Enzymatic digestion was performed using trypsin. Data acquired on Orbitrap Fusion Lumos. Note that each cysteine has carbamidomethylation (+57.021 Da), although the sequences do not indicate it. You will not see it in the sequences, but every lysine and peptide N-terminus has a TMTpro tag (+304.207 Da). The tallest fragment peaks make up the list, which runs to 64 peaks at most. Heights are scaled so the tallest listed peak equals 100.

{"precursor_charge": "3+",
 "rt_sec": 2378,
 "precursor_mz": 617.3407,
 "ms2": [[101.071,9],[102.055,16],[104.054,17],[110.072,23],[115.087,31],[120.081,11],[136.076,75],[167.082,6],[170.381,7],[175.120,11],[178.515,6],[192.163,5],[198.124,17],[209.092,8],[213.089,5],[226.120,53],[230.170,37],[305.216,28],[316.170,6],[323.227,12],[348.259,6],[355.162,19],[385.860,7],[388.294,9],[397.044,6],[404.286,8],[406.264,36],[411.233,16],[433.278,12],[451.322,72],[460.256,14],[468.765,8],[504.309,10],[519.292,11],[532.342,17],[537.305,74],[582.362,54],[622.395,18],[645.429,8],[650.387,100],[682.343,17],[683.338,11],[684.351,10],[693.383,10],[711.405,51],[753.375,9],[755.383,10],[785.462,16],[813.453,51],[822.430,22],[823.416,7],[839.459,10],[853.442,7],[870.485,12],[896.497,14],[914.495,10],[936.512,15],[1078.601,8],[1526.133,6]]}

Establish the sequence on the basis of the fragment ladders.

The precursor appears at m/z 617.3407 with charge 3+; its neutral mass is 1849.000 Da.

The y ions, taken from the C-terminus, build up from water plus a proton (19.018):
y1 451.322: +432.304 = K(+304.21)
y2 582.362: +131.040 = M
y3 711.405: +129.043 = E
y4 839.459: +128.054 = Q
y5 936.512: +97.053 = P
Taking the last y ion from MH+ leaves 913.50 = an unresolved gap

For the b series, read from the N-terminus and start from a proton (1.007):
b1 406.264: +405.257 = T with the terminal +304.21
b2 537.305: +131.041 = M
b3 650.387: +113.082 = L/I
b4 813.453: +163.066 = Y
b5 914.495: +101.042 = T

The matching peptide is TMLYTPQEMK; 1848.997 Da is its calculated mass. The masses do not tell L from I, so that choice is not read from the ladders.

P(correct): 0.99
Labelled peaks: 451.322 y1+ +K, 582.362 y2+ +M, 711.405 y3+ +E, 839.459 y4+ +Q, 936.512 y5+ +P, 468.765 y5++, 519.292 y6++ +T, 406.264 b1+ +T, 537.305 b2+ +M, 650.387 b3+ +L, 813.453 b4+ +Y, 914.495 b5+ +T, 822.430 y4-NH3+, 411.233 y4-H2O++, 460.256 y5-NH3++, 896.497 b5-H2O+, 622.395 a3+, 785.462 a4+, 198.124 int(PQ-CO), 226.120 int(PQ), 355.162 int(PQE), 101.071 imm. Q, 102.055 imm. E, 104.054 imm. M, 136.076 imm. Y, 305.216 cleaved tag